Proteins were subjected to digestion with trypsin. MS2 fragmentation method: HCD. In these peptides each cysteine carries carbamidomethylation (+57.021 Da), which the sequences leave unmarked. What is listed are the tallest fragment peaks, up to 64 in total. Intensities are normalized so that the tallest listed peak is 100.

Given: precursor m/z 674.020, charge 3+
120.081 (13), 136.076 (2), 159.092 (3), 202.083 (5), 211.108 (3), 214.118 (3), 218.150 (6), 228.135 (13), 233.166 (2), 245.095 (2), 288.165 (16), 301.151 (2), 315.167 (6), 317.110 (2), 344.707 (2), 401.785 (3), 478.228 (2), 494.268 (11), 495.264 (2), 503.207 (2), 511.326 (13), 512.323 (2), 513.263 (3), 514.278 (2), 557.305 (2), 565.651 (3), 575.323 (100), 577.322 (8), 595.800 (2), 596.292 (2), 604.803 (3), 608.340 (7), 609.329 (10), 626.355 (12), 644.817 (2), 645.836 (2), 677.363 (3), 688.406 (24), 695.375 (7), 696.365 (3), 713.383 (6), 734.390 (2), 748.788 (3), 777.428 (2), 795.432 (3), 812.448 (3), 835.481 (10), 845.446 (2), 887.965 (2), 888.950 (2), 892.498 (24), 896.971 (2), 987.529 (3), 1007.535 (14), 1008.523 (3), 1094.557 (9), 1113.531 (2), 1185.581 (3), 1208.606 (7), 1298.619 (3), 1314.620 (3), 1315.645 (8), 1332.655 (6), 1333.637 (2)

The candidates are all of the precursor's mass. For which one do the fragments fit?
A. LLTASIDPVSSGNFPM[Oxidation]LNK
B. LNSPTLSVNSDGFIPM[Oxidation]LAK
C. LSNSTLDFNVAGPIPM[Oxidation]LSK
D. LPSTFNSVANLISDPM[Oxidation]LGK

LNSPTLSVNSDGFIPM[Oxidation]LAK, choice B.

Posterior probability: 0.99
Ions assigned: [(218.150, "y2"), (575.323, "y5"), (288.165, "y5(2+)"), (688.406, "y6"), (344.707, "y6(2+)"), (835.481, "y7"), (892.498, "y8"), (1007.535, "y9"), (1094.557, "y10"), (1208.606, "y11"), (604.803, "y11(2+)"), (896.971, "y17(2+)"), (228.135, "b2"), (315.167, "b3"), (513.263, "b5"), (626.355, "b6"), (713.383, "b7"), (812.448, "b8"), (1185.581, "b12"), (1332.655, "b13"), (511.326, "y5-CH4SO"), (595.800, "y11-H2O(2+)"), (596.292, "y11-NH3(2+)"), (887.965, "y17-H2O(2+)"), (211.108, "b2-NH3"), (495.264, "b5-H2O"), (608.340, "b6-H2O"), (609.329, "b6-NH3"), (695.375, "b7-H2O"), (696.365, "b7-NH3"), (795.432, "b8-NH3"), (1314.620, "b13-H2O"), (202.083, "int. NS"), (214.118, "int. VN"), (245.095, "int. PM[Oxidation]"), (301.151, "int. SVN"), (317.110, "int. NSD"), (120.081, "imm F")]